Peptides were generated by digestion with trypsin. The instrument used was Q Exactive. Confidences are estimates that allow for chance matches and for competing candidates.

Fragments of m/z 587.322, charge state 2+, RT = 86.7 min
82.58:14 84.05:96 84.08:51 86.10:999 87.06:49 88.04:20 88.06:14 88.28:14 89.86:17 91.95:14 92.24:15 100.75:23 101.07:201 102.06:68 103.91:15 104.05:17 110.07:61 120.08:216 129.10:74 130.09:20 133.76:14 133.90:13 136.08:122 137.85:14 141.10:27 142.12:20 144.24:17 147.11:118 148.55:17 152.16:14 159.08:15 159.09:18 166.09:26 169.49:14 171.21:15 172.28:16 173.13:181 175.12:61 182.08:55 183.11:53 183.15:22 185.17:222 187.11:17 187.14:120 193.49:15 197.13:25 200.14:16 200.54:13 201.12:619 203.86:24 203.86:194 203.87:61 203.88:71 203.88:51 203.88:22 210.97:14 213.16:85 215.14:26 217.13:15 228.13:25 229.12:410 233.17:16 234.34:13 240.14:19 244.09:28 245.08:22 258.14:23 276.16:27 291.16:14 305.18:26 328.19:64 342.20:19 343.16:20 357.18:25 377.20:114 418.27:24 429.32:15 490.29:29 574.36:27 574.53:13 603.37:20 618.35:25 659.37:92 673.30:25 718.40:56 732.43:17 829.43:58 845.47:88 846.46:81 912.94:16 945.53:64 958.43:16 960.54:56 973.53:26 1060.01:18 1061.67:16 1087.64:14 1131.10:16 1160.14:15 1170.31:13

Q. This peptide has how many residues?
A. Length: 10 residues.

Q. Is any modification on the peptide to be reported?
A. The answer is no.

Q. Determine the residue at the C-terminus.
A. Lysine, i.e. K.

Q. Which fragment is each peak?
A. 84.05 (imm E-H2O); 84.08 (imm K-NH3); 86.10 (imm L/I); 88.04 (a1); 101.07 (imm Q); 102.06 (imm E); 129.10 (y1-H2O); 130.09 (y1-NH3); 147.11 (y1); 185.17 (int LV-CO); 187.14 (int LT-CO); 197.13 (int LT-H2O); 200.14 (int VQ-CO); 201.12 (a2); 213.16 (int LV); 215.14 (int LT); 228.13 (int VQ); 229.12 (b2); 244.09 (int QD); 258.14 (y2-H2O); 276.16 (y2); 328.19 (b3); 342.20 (int DLL); 343.16 (int VQD); 357.18 (int QDL); 377.20 (y3); 490.29 (y4); 603.37 (y5); 718.40 (y6); 829.43 (y7-NH3); 846.46 (y7); 945.53 (y8)

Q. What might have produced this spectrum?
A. DLVQDLLTEK - 0.99

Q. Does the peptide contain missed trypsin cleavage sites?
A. Missed cleavages: none.